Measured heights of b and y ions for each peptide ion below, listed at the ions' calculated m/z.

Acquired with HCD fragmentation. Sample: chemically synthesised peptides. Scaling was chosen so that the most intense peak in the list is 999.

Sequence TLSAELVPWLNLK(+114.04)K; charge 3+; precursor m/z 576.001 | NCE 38
#1 [147.11,130] (y1+)
#2 [215.14,400] (b2+)
#3 [302.17,60] (b3+)
#4 [373.21,120] (b4+)
#5 [389.25,470] (y2+)
#6 [502.25,170] (b5+)
#7 [502.33,250] (y3+)
#8 [506.80,350] (y7++)
#9 [615.33,90] (b6+)
#10 [616.38,480] (y4+)
#11 [714.40,60] (b7+)
#12 [729.46,609] (y5+)
#13 [915.54,340] (y6+)
#14 [1012.59,999] (y7+)
#15 [1111.66,60] (y8+)

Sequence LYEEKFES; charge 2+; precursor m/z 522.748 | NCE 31
#1 [106.05,180] (y1+)
#2 [277.15,450] (b2+)
#3 [382.16,50] (y3+)
#4 [406.20,70] (b3+)
#5 [466.21,60] (y7++)
#6 [510.26,400] (y4+)
#7 [639.30,370] (y5+)
#8 [768.34,999] (y6+)
#9 [810.40,60] (b6+)
#10 [931.40,559] (y7+)
#11 [939.45,70] (b7+)

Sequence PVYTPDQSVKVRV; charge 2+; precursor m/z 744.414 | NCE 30
#1 [197.13,519] (b2+)
#2 [274.19,40] (y2+)
#3 [360.19,300] (b3+)
#4 [461.24,230] (b4+)
#5 [501.35,40] (y4+)
#6 [514.30,300] (y9++)
#7 [558.29,40] (b5+)
#8 [564.82,160] (y10++)
#9 [600.42,30] (y5+)
#10 [646.35,260] (y11++)
#11 [673.32,40] (b6+)
#12 [687.45,60] (y6+)
#13 [695.89,100] (y12++)
#14 [815.51,170] (y7+)
#15 [930.54,50] (y8+)
#16 [1027.59,999] (y9+)
#17 [1128.64,290] (y10+)
#18 [1291.70,410] (y11+)
#19 [1390.77,50] (y12+)

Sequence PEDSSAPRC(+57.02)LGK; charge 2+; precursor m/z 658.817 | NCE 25
#1 [147.11,125] (y1+)
#2 [204.13,295] (y2+)
#3 [227.10,534] (b2+)
#4 [317.22,34] (y3+)
#5 [342.13,738] (b3+)
#6 [420.70,23] (b8++)
#7 [429.16,204] (b4+)
#8 [477.25,57] (y4+)
#9 [488.26,329] (y9++)
#10 [500.71,45] (b9++)
#11 [516.19,91] (b5+)
#12 [545.77,874] (y10++)
#13 [557.25,136] (b10++)
#14 [585.76,148] (b11++)
#15 [587.23,272] (b6+)
#16 [610.29,465] (y11++)
#17 [633.35,57] (y5+)
#18 [730.40,999] (y6+)
#19 [801.44,284] (y7+)
#20 [840.38,23] (b8+)
#21 [888.47,250] (y8+)
#22 [975.50,420] (y9+)
#23 [1000.42,23] (b9+)
#24 [1090.53,704] (y10+)
#25 [1113.50,227] (b10+)
#26 [1170.52,182] (b11+)
#27 [1219.57,159] (y11+)

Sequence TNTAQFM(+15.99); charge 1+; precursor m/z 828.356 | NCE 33
#1 [166.05,799] (y1+)
#2 [216.10,609] (b2+)
#3 [313.12,999] (y2+)
#4 [317.15,440] (b3+)
#5 [388.18,270] (b4+)
#6 [441.18,140] (y3+)
#7 [512.22,80] (y4+)
#8 [516.24,120] (b5+)
#9 [613.27,20] (y5+)
#10 [663.31,60] (b6+)

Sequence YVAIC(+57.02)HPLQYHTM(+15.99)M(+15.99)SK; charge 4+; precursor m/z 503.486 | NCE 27
#1 [147.11,20] (y1+)
#2 [263.14,140] (b2+)
#3 [334.18,20] (b3+)
#4 [383.66,10] (y6++)
#5 [423.20,30] (y10+++)
#6 [468.88,30] (y11+++)
#7 [522.23,170] (y12+++)
#8 [559.92,90] (y13+++)
#9 [583.60,999] (y14+++)
#10 [616.62,180] (y15+++)
#11 [629.26,40] (y5+)
#12 [634.29,190] (y10++)
#13 [702.82,120] (y11++)
#14 [766.32,20] (y6+)
#15 [782.84,150] (y12++)
#16 [839.38,30] (y13++)